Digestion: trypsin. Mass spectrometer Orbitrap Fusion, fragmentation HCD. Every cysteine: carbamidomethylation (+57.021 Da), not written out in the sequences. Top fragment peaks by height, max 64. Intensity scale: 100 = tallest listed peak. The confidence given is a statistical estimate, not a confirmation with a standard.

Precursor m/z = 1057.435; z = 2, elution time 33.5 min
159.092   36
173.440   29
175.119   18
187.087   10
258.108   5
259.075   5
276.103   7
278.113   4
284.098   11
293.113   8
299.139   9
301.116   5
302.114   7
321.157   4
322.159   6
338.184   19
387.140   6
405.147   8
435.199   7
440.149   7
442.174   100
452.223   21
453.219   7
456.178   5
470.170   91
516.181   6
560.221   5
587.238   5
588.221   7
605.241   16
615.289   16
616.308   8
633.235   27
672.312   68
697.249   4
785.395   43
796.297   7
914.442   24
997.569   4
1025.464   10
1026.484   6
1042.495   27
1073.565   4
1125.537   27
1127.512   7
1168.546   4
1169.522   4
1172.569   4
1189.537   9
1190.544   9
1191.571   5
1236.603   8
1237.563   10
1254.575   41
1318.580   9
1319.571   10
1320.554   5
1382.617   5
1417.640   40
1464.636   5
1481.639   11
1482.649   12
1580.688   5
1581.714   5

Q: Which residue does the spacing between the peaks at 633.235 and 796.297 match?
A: The step is 163.062; tyrosine (Y) has residue mass 163.063 and matches it.

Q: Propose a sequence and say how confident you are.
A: (pyro)-QGDWYYEM(ox)QELGYNYR
Chance of being right: 99%
Other candidates: none

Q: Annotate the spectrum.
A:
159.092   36 Imm-W
173.440   29 unassigned
175.119   18 y1
187.087   10 unassigned
258.108   5 internal-QE
259.075   5 unassigned
276.103   7 internal-M(ox)Q
278.113   4 internal-YN
284.098   11 unassigned
293.113   8 internal-YE
299.139   9 unassigned
301.116   5 unassigned
302.114   7 internal-DW
321.157   4 y2-NH3
322.159   6 unassigned
338.184   19 y2
387.140   6 unassigned
405.147   8 internal-EM(ox)Q
435.199   7 y3-NH3
440.149   7 internal-YEM(ox)
442.174   100 a4
452.223   21 y3
453.219   7 unassigned
456.178   5 internal-YYE
470.170   91 b4
516.181   6 unassigned
560.221   5 unassigned
587.238   5 unassigned
588.221   7 unassigned
605.241   16 a5
615.289   16 y4
616.308   8 unassigned
633.235   27 b5
672.312   68 y5
697.249   4 unassigned
785.395   43 y6
796.297   7 b6
914.442   24 y7
997.569   4 unassigned
1025.464   10 y8-NH3
1026.484   6 unassigned
1042.495   27 y8
1073.565   4 unassigned
1125.537   27 y9-CH4SO
1127.512   7 unassigned
1168.546   4 unassigned
1169.522   4 unassigned
1172.569   4 unassigned
1189.537   9 y9
1190.544   9 y9 isotope
1191.571   5 unassigned
1236.603   8 unassigned
1237.563   10 unassigned
1254.575   41 y10-CH4SO
1318.580   9 y10
1319.571   10 unassigned
1320.554   5 unassigned
1382.617   5 unassigned
1417.640   40 y11-CH4SO
1464.636   5 unassigned
1481.639   11 y11
1482.649   12 y11 isotope
1580.688   5 unassigned
1581.714   5 unassigned

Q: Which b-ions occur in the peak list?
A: b4, b5 and b6.